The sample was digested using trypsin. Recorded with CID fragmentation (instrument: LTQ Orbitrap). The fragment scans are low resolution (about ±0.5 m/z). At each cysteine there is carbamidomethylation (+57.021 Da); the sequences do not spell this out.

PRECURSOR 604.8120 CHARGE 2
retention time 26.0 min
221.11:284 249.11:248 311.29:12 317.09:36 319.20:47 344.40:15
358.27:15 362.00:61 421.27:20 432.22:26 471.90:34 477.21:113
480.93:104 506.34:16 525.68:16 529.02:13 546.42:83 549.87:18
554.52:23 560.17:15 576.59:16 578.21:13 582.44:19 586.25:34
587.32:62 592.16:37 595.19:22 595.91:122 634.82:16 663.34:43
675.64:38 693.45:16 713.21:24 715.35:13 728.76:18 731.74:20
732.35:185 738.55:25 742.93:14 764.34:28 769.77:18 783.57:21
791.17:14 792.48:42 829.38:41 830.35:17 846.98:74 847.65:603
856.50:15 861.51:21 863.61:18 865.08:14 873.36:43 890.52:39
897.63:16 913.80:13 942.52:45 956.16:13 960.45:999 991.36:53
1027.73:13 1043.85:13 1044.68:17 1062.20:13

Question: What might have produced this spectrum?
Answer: TFIDGENLTAK
P(correct): 0.99

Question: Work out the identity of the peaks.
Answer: 221.11 -> a2; 249.11 -> b2; 319.20 -> y3; 362.00 -> b3; 432.22 -> y4; 477.21 -> b4; 480.93 -> y9 2+; 546.42 -> y5; 554.52 -> y10 2+; 595.91 -> parent-H2O 2+; 663.34 -> b6; 732.35 -> y7; 829.38 -> y8-H2O; 847.65 -> y8; 873.36 -> b8-NH3; 890.52 -> b8; 942.52 -> y9-H2O; 960.45 -> y9; 991.36 -> b9

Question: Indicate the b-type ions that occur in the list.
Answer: b2, b3, b4, b6, b8 and b9.

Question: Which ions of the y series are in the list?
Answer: y3, y4, y5, y7, y8, y9 and y10.

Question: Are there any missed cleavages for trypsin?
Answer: No.